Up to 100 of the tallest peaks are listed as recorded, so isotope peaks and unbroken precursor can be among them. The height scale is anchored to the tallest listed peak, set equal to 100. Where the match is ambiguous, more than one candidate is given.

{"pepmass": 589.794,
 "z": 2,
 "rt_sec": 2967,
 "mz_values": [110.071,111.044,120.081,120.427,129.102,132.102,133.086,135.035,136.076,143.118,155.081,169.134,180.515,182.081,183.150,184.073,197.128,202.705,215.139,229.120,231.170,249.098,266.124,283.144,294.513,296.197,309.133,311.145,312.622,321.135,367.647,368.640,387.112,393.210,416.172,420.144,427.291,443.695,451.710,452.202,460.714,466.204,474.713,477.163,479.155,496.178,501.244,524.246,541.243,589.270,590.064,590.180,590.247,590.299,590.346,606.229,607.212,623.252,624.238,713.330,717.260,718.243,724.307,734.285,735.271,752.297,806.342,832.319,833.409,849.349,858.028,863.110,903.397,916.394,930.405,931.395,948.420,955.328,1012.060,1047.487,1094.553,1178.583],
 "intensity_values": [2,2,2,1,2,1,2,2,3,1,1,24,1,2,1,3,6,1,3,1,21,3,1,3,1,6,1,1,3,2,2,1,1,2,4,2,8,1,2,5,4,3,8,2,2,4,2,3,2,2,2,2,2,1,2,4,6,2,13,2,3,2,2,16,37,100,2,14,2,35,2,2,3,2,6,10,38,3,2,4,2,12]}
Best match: QHDDQQPVVL
Confidence in the match: high, 99%
Modifications: none
Chemical formula: C50H79N15O18
Source protein: Arf-GAP with Rho-GAP domain, ANK repeat and PH domain-containing protein 3 (ARAP3, Q8WWN8)
Protein positions: 1324-1333
Organism: Homo sapiens
Measured neutral mass: 1177.573 Da
Residues whose order the peaks leave open: Q1-H2
Assignments:
110.071,imm H
132.102,y1
169.134,internal PV-CO
197.128,internal PV
231.170,y2
249.098,b2-NH3
266.124,b2
296.197,internal PVV
312.622,b5++
367.647,b6-H2O++
416.172,b7-H2O++
427.291,y4
474.713,b8++
479.155,b4-NH3
496.178,b4
524.246,b9++
606.229,b5-H2O
607.212,b5-NH3
624.238,b5
734.285,b6-H2O
735.271,b6-NH3
752.297,b6
832.319,b7-NH3
849.349,b7
930.405,b8-H2O
931.395,b8-NH3
948.420,b8
1047.487,b9
1178.583,p

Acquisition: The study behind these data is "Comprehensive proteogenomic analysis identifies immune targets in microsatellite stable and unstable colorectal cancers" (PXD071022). Biological source: Homo sapiens. Recorded for this sample: material: primary tumor tissue (colon); clinical group: colorectal adenocarcinoma; extract: HLA class I peptides (W6/32 immunoprecipitation). Enzyme field: none; sample not digested. Measurements were performed with Orbitrap Ascend as the instrument.